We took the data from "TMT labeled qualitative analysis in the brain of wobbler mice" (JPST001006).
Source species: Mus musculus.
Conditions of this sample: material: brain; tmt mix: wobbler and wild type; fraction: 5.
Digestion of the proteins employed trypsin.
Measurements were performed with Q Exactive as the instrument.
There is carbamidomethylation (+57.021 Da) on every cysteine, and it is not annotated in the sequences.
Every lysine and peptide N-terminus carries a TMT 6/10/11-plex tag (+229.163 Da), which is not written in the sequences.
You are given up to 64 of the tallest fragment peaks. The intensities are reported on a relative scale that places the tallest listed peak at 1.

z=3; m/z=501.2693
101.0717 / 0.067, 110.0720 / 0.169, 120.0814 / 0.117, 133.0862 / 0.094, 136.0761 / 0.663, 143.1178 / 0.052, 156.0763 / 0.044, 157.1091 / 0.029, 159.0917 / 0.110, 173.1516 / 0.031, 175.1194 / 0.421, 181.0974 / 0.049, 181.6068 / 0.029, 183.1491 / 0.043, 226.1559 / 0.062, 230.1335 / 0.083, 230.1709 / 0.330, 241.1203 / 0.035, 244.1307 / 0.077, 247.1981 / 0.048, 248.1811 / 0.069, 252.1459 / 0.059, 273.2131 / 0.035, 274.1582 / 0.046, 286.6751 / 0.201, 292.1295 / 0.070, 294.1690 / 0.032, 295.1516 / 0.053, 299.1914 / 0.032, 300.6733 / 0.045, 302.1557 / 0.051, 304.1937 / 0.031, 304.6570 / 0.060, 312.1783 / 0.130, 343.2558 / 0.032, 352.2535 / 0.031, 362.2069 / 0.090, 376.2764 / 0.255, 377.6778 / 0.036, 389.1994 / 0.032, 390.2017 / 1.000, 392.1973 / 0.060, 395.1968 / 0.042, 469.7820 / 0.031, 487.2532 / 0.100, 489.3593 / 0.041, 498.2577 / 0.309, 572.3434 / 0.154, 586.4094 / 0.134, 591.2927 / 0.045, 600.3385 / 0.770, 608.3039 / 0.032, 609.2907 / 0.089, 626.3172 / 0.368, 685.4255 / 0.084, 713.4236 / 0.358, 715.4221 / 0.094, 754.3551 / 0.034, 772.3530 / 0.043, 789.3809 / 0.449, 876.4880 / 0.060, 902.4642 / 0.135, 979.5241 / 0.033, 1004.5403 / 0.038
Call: CPLLYQWHR, probability 99%
Mods: only the fixed ones
Elemental formula: C67[13C]4H105N18[15N]O15S
Precursor error: -0.1 ppm
Matched intensity: 74%
Bonds covered: 8 of 8
Protein: LanC-like protein 2 (Lancl2, Q9JJK2)
Location: 248-256
Protein's organism: Mus musculus
Observed mass: 1500.786 Da
Residues whose order the peaks leave open: none
Marked peaks: y1 at 175.12, y2 at 312.18, y3 at 498.26, y4 at 626.32, y5 at 789.38, y5²⁺ at 395.20, y6 at 902.46, b1 at 390.20, b2 at 487.25, b3 at 600.34, b4 at 713.42, b5 at 876.49, b6 at 1004.54, y1-H2O at 157.11, y2-H2O at 294.17, y2-NH3 at 295.15, y3-NH3²⁺ at 241.12, y4-H2O at 608.30, y4-NH3 at 609.29, y5-NH3 at 772.35, a1 at 362.21, a3 at 572.34, a4 at 685.43, int YQ at 292.13, int LYQW at 591.29, immonium Q at 101.07, immonium H at 110.07, immonium Y at 136.08, immonium W at 159.09, cleaved tag at 230.17